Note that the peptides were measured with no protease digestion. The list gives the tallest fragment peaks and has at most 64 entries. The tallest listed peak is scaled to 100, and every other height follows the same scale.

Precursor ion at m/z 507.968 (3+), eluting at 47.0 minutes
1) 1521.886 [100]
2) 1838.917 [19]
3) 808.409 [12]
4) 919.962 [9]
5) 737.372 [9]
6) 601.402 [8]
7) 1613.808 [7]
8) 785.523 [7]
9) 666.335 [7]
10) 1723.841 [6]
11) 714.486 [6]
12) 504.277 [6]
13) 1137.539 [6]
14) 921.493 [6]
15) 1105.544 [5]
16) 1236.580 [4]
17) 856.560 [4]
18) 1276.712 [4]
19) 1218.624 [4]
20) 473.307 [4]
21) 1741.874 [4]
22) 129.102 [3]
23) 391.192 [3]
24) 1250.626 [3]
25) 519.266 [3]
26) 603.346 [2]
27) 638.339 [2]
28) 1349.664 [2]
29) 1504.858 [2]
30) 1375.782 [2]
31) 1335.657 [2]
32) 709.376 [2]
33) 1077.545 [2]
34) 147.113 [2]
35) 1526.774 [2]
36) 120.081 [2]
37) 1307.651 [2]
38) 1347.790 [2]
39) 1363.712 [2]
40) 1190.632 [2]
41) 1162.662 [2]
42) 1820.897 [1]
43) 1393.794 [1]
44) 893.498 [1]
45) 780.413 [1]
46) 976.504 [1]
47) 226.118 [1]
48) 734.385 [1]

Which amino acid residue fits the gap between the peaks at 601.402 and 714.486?
Taking the difference yields 113.084, in agreement with leucine or isoleucine (L/I), residue mass 113.084.

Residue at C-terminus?
K = lysine.

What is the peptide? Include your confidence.
GRFASFAAIKINVK (99%)

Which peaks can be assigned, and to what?
147.113 y1+
473.307 y4+
601.402 y5+
714.486 y6+
785.523 y7+
856.560 y8+
519.266 b5+
666.335 b6+
737.372 b7+
808.409 b8+
921.493 b9+
1162.662 b11+
1276.712 b12+
1375.782 b13+
129.102 y1-H2O+
638.339 a6+
709.376 a7+
780.413 a8+
893.498 a9+
1347.790 a13+
1521.886 p+
120.081 immonium F

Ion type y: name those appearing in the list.
y1, y4, y5, y6, y7 and y8.

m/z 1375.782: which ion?
Ion b13+ is the peak at m/z 1375.782: the first 13 residues (GRFASFAAIKINV), charge 1+.

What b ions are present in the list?
b5, b6, b7, b8, b9, b11, b12 and b13.

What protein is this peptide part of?
FAT atypical cadherin 1 (FAT1, A0A3Q1M5W5), residues 1957 to 1970.